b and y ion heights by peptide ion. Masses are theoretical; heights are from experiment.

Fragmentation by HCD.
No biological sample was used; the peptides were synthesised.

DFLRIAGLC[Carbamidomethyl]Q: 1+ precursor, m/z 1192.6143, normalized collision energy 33
147.076 3 y(1)
263.103 23 b(2)
307.107 30 y(2)
376.187 17 b(3)
420.191 4 y(3)
477.213 5 y(4)
532.288 32 b(4)
548.250 12 y(5)
645.372 6 b(5)
661.334 7 y(6)
716.409 7 b(6)
773.430 5 b(7)
817.435 5 y(7)
886.515 8 b(8)
930.519 5 y(8)
1046.545 15 b(9)
1077.587 100 y(9)

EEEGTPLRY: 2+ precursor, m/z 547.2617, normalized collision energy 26
182.081 4 y(1)
259.092 13 b(2)
274.663 8 y(4)²⁺
325.187 1 y(5)²⁺
338.182 8 y(2)
388.135 2 b(3)
451.266 3 y(3)
546.204 2 b(5)
548.319 100 y(4)
649.367 7 y(5)
706.388 24 y(6)
835.431 19 y(7)

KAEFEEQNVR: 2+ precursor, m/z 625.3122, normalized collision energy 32
175.119 14 y(1)
200.139 17 b(2)
274.187 4 y(2)
329.182 14 b(3)
388.230 7 y(3)
461.225 1 y(7)²⁺
476.250 6 b(4)
516.289 18 y(4)
605.293 6 b(5)
645.331 32 y(5)
734.336 3 b(6)
774.374 41 y(6)
862.394 2 b(7)
921.442 68 y(7)
976.437 2 b(8)
1050.485 83 y(8)
1075.505 2 b(9)
1121.522 100 y(9)

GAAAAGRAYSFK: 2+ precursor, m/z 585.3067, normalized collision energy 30
129.066 16 b(2)
136.074 15 Imm-Y
147.113 100 y(1)
200.103 40 b(3)
271.140 21 b(4)
294.181 24 y(2)
342.177 12 b(5)
381.213 17 y(3)
485.759 32 y(9)²⁺
521.277 74 y(10)²⁺
544.277 10 y(4)
556.796 21 y(11)²⁺
789.400 17 b(9)
828.436 20 y(7)
876.432 27 b(10)
899.473 42 y(8)
970.510 26 y(9)
1023.501 41 b(11)

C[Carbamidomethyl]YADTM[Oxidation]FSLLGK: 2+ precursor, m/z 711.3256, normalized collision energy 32
147.113 44 y(1)
204.134 83 y(2)
317.218 43 y(3)
324.101 100 b(2)
395.138 73 b(3)
430.302 30 y(4)
510.165 11 b(4)
517.334 40 y(5)
664.403 33 y(6)
811.438 19 y(7)
912.486 37 y(8)
1027.513 55 y(9)
1098.550 94 y(10)
1261.613 8 y(11)

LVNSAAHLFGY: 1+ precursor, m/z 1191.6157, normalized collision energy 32
213.160 2 b(2)
239.103 2 y(2)
327.203 3 b(3)
414.235 3 b(4)
485.272 8 b(5)
556.309 21 b(6)
636.314 36 y(5)
693.368 100 b(7)
707.351 14 y(6)
806.452 84 b(8)
865.420 6 y(8)
953.520 37 b(9)
979.463 6 y(9)
1010.542 13 b(10)

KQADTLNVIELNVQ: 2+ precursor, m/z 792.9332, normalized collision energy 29
147.076 100 y(1)
246.145 71 y(2)
257.161 2 b(2)
328.198 5 b(3)
360.188 19 y(3)
386.203 6 b(7)²⁺
435.738 26 b(8)²⁺
443.225 9 b(4)
473.272 14 y(4)
492.280 32 b(9)²⁺
544.273 6 b(5)
556.801 59 b(10)²⁺
602.314 8 y(5)
613.343 18 b(11)²⁺
657.357 17 b(6)
670.364 13 b(12)²⁺
715.398 6 y(6)
719.899 45 b(13)²⁺
771.400 21 b(7)
870.468 58 b(8)
983.552 47 b(9)
1112.595 50 b(10)
1225.679 22 b(11)
1339.722 15 b(12)
1438.790 8 b(13)

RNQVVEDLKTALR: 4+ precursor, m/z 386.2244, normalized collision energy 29
175.119 11 y(1)
200.109 16 b(3)²⁺
249.643 2 b(4)²⁺
271.151 26 b(2)
294.695 6 y(5)²⁺
351.237 16 y(6)²⁺
359.240 10 y(3)
399.210 100 b(3)
408.751 21 y(7)²⁺
460.288 47 y(4)
473.272 49 y(8)²⁺
498.278 21 b(4)
522.806 83 y(9)²⁺
572.340 6 y(10)²⁺
588.383 25 y(5)
597.347 2 b(5)
701.467 10 y(6)
816.494 15 y(7)
945.536 6 y(8)

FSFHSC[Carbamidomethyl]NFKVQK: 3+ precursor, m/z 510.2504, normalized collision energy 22
147.113 16 y(1)
235.108 29 b(2)
275.171 3 y(2)
325.205 3 y(5)²⁺
374.240 6 y(3)
440.674 3 b(7)²⁺
462.242 5 y(7)²⁺
502.335 9 y(4)
505.758 54 y(8)²⁺
519.235 9 b(4)
574.287 73 y(9)²⁺
578.256 3 b(9)²⁺
627.790 8 b(10)²⁺
647.822 100 y(10)²⁺
649.403 3 y(5)
691.338 95 y(11)²⁺
763.446 4 y(6)
880.341 3 b(7)
1010.509 4 y(8)
1027.409 3 b(8)

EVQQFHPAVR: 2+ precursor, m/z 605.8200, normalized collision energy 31
175.119 15 y(1)
229.118 6 b(2)
274.187 3 y(2)
290.172 3 y(5)²⁺
345.224 6 y(3)
357.177 9 b(3)
363.706 2 y(6)²⁺
427.735 3 y(7)²⁺
442.277 100 y(4)
485.235 6 b(4)
491.764 15 y(8)²⁺
541.299 7 y(9)²⁺
579.336 55 y(5)
632.304 7 b(5)
726.405 49 y(6)
769.363 12 b(6)
854.463 44 y(7)
937.453 2 b(8)
982.522 27 y(8)

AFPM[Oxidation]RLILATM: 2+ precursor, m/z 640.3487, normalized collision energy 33
150.058 66 y(1)
219.113 25 b(2)
251.106 100 y(2)
322.143 8 y(3)
366.697 3 b(6)²⁺
423.239 8 b(7)²⁺
435.227 3 y(4)
479.781 6 b(8)²⁺
515.299 3 b(9)²⁺
531.296 32 y(9)²⁺
619.302 3 b(5)
732.386 9 b(6)
817.496 12 y(7)
845.470 29 b(7)
958.554 33 b(8)
964.532 4 y(8)
1029.591 35 b(9)
1061.585 46 y(9)
1130.639 5 b(10)